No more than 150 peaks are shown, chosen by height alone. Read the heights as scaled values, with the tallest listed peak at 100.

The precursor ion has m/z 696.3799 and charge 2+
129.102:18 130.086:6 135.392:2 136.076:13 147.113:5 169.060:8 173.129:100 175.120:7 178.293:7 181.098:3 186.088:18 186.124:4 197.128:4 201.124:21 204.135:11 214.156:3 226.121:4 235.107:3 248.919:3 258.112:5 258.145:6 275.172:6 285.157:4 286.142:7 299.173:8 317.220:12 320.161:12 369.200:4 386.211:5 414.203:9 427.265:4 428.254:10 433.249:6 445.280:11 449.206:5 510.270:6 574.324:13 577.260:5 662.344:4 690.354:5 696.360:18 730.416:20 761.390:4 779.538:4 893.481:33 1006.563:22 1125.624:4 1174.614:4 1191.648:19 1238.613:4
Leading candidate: TVGQLYK[+27.9949]EQLGK (90%)
PTMs: formylation on K7 | Elemental formula: C62H102N16O20 | Calculated mass: 1390.7456 Da | Precursor mass error: -0.3 ppm | Intensity explained: 79% | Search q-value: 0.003 | Measured neutral mass: 1390.745 Da | Order taken from the database: T1-V2
What each peak is: 173.129 is a2; 893.481 is y7; 1006.563 is y8; 201.124 is b2; 730.416 is y6; 1191.648 is y10; 186.088 is int. GQ; 129.102 is y1-H2O; 574.324 is y5; 136.076 is immonium Y; 320.161 is int. YK[+27.9949]; 317.220 is y3; 204.135 is y2; 445.280 is y4; 428.254 is y4-NH3; 414.203 is int. K[+27.9949]EQ; 299.173 is int. GQL; 286.142 is int. K[+27.9949]E; 258.145 is b3; 433.249 is int. LYK[+27.9949]; 130.086 is y1-NH3; 449.206 is int. YK[+27.9949]E; 147.113 is y1; 258.112 is int. EQ; 386.211 is b4; 662.344 is b6; 186.124 is y2-H2O; 1174.614 is y10-NH3; 285.157 is int. VGQ

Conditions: The study's record names Homo sapiens and Mus musculus. Sample details: material: testis lysate; treatment: control IgG pull-down. Proteins were digested with trypsin. Measured on Orbitrap Fusion Lumos. Where isotope peaks gave a fragment's charge, it was converted to its singly charged m/z.